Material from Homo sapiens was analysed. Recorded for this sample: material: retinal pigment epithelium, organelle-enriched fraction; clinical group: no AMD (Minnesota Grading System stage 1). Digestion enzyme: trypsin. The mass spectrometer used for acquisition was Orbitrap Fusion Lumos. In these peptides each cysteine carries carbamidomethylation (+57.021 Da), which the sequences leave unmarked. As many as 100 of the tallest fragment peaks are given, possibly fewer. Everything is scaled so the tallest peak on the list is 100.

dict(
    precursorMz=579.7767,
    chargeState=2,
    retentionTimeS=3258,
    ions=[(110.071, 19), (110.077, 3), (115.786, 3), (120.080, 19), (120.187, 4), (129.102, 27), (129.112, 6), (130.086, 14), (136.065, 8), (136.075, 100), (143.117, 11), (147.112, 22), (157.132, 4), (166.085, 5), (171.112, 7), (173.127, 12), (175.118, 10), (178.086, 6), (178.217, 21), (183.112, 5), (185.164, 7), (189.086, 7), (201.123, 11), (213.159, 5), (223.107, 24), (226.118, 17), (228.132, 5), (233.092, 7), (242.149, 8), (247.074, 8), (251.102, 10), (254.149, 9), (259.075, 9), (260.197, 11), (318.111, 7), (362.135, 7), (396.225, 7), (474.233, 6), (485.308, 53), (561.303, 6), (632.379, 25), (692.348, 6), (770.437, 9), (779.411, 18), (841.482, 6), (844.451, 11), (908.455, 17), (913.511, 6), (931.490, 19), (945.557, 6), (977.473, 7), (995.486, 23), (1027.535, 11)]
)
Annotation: 147.112 y1+; 260.197 y2+; 485.308 y4+; 632.379 y5+; 779.411 y6+; 908.455 y7+; 995.486 y8+; 251.102 b2+; 129.102 y1-H2O+; 130.086 y1-NH3+; 844.451 y7-CH4SO+; 931.490 y8-CH4SO+; 977.473 y8-H2O+; 233.092 b2-H2O+; 362.135 b3-H2O+; 223.107 a2+; 226.118 internal PQ; 242.149 internal QI; 120.080 imm. F; 136.075 imm. Y
Candidate: YSEM(+15.99)FPQIK
Certainty: 99%
Other possibilities: none in contention
Mods: oxidation on M4
Molecular formula: C53H79N11O16S
Theoretical neutral mass: 1157.5427 Da
Mass error: -3.3 ppm
Matched intensity: 63%
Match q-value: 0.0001
Protein: Sodium- and chloride-dependent transporter XTRP3 (SLC6A20, Q9NP91)
Taxon: Homo sapiens
Measured neutral mass: 1157.539 Da
Order not shown by the fragments: P6-Q7